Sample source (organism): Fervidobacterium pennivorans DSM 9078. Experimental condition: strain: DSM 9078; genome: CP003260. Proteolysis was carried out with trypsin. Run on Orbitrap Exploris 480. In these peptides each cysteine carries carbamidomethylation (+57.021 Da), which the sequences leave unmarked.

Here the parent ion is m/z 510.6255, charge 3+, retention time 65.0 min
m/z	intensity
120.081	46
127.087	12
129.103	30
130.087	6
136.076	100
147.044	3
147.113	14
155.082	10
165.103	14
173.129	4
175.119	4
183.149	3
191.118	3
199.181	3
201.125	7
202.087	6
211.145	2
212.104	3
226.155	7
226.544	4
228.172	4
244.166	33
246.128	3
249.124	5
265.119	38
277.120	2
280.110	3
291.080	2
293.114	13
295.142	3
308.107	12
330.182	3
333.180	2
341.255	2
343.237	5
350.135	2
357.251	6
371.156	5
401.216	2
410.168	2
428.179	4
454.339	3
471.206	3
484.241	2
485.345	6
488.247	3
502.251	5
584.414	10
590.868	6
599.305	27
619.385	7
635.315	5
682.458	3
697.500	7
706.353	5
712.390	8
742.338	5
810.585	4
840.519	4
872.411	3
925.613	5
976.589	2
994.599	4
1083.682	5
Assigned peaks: y1 (147.113); y2 (244.166); y3 (357.251); y4 (485.345); y5 (584.414); y6 (697.500); y7 (810.585); y8 (925.613); y10 (1083.682); y11(2+) (590.868); y12(2+) (619.385); b2 (293.114); b3 (350.135); y1-H2O (129.103); y1-NH3 (130.087); y2-H2O (226.155); a2 (265.119); int. GP-CO (127.087); int. GP (155.082); int. LP-CO (183.149); int. LP (211.145); int. GPG (212.104); int. VK (228.172); int. IVK (341.255); int. PGTD (371.156); int. LIVK (454.339); int. PGTDL (484.241); immonium Y (136.076)
Ranking:
- YEGPGTDLIVKLPK, probability 0.99
Formula: C71H116N16O21
Calculated monoisotopic mass: 1528.8501 Da
Explained intensity: 61%
Bond coverage: 11 of 13
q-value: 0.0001
Protein match: Leucyl aminopeptidase (Aminopeptidase T) (Ferpe_0941, H9UC08)
Organism: Fervidobacterium pennivorans
Neutral mass: 1528.855 Da
Further peaks fit a co-eluting peptide: VGKDFYLAFSPER/3 at m/z 510.27, with y1 (175.119); y3 (401.216); y4 (488.247); y5 (635.315); y6 (706.353)